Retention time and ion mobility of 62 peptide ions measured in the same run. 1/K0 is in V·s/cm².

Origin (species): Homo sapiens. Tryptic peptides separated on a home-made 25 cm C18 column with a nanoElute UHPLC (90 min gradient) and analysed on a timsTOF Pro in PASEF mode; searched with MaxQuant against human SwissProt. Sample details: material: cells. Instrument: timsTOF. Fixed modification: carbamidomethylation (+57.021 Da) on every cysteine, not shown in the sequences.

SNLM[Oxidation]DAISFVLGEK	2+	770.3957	82.8	1.014
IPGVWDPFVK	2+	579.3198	73.4	0.916
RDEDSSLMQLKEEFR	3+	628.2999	44.3	0.902
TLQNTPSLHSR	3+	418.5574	12.5	0.760
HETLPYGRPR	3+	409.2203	10.9	0.797
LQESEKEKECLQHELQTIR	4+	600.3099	35.2	0.894
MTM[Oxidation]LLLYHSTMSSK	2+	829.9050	46.8	1.129
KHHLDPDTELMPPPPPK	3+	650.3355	26.9	0.863
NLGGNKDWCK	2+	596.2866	12.1	0.918
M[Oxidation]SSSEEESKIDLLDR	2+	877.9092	34.0	1.094
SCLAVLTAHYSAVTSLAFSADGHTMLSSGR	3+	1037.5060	75.7	1.263
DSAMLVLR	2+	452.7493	44.3	0.815
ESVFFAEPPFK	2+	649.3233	67.5	0.942
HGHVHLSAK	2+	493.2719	5.9	0.830
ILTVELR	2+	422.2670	43.7	0.820
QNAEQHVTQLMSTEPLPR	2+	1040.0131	46.1	1.193
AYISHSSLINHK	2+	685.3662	13.9	1.007
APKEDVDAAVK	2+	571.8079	9.6	0.900
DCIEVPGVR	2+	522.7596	37.6	0.843
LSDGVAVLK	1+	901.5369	31.2	1.194
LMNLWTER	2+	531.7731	52.3	0.880
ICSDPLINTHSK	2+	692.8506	22.2	0.988
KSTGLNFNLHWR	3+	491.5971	44.8	0.808
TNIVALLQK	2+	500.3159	54.2	0.842
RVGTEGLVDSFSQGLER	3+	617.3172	52.6	0.816
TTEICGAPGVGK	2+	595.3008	20.1	0.895
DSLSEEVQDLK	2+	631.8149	44.4	0.951
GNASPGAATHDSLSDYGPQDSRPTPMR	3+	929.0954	28.0	1.079
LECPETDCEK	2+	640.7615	11.0	0.960
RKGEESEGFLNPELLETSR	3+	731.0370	49.9	0.889
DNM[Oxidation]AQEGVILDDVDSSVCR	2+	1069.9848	55.4	1.210
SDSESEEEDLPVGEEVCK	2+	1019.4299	35.6	1.145
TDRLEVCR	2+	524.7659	10.9	0.867
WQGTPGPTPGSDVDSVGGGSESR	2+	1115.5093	34.2	1.195
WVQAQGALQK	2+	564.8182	23.4	0.890
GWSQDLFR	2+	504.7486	51.5	0.835
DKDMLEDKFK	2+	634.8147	22.2	0.945
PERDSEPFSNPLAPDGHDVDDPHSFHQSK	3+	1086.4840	35.2	1.054
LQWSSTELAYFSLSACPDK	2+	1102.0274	79.4	1.240
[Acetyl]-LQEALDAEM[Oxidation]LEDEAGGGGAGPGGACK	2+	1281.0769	54.9	1.295
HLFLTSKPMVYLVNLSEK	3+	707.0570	68.2	0.919
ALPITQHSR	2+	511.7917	12.4	0.876
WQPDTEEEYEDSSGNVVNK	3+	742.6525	34.8	0.971
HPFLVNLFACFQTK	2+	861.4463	80.9	1.120
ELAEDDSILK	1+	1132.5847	35.5	1.231
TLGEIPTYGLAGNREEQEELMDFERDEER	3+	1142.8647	66.6	1.253
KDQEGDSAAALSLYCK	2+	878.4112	32.7	1.097
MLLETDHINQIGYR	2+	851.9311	46.7	1.099
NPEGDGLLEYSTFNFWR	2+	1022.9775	84.1	1.177
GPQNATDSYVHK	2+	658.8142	9.4	0.962
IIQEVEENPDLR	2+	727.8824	33.1	1.000
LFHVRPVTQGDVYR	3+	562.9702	31.2	0.876
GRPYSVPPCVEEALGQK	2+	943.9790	50.5	1.144
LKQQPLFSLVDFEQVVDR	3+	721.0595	81.9	0.908
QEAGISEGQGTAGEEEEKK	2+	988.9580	9.1	1.157
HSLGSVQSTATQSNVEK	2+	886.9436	12.6	1.107
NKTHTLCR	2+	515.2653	5.5	0.848
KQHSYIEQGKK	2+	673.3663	6.4	0.962
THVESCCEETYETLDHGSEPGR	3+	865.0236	23.0	1.036
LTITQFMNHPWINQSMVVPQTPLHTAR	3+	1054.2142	78.1	1.148
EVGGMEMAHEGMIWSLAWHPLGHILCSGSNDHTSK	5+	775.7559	77.8	0.967
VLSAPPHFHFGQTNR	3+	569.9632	34.9	0.847